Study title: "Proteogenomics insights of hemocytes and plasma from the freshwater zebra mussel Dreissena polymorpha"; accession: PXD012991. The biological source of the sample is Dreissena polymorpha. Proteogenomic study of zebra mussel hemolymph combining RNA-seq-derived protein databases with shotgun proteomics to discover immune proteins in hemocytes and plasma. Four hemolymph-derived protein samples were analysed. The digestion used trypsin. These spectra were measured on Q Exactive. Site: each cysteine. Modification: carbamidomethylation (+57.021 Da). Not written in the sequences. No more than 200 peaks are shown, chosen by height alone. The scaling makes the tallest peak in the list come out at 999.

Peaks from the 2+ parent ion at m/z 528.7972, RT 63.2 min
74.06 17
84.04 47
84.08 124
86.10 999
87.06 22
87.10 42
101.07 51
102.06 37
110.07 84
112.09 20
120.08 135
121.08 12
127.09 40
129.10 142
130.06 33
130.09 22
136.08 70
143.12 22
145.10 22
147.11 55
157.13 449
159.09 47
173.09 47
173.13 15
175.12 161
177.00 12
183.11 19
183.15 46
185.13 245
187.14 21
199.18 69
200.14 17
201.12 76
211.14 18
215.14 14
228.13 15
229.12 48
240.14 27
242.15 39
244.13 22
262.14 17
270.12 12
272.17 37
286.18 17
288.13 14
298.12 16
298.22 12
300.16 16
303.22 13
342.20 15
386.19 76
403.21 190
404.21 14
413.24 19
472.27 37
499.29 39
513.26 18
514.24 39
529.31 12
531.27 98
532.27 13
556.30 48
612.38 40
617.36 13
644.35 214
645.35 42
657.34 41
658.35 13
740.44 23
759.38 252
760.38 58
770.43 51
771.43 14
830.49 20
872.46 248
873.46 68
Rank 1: ALLDIQPMR
Conf.: secure
Modified residues: none | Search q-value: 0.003 | From protein: Uncharacterized protein (DPMN_105037, A0A9D4HGB3) | Location: 475-483 | Observed mass: 1055.580 Da | Residues whose order the peaks leave open: A1-L2, P7-M8
Peaks accounted for:
- Imm-Q-NH3, 84.04
- Imm-L/I, 86.10
- Imm-L/I iso1, 87.10
- Imm-Q, 101.07
- Imm-R-NH3, 112.09
- a2, 157.13
- y1, 175.12
- b2, 185.13
- internal LD-CO, 201.12
- internal LD, 229.12
- internal IQ, 242.15
- b3, 298.22
- internal LLD, 342.20
- y3-NH3, 386.19
- y3, 403.21
- y3 iso1, 404.21
- b4, 413.24
- y4-H2O, 513.26
- y4-NH3, 514.24
- y4, 531.27
- y4 iso1, 532.27
- y5, 644.35
- y5 iso1, 645.35
- y6, 759.38
- y6 iso1, 760.38
- y7, 872.46
- y7 iso1, 873.46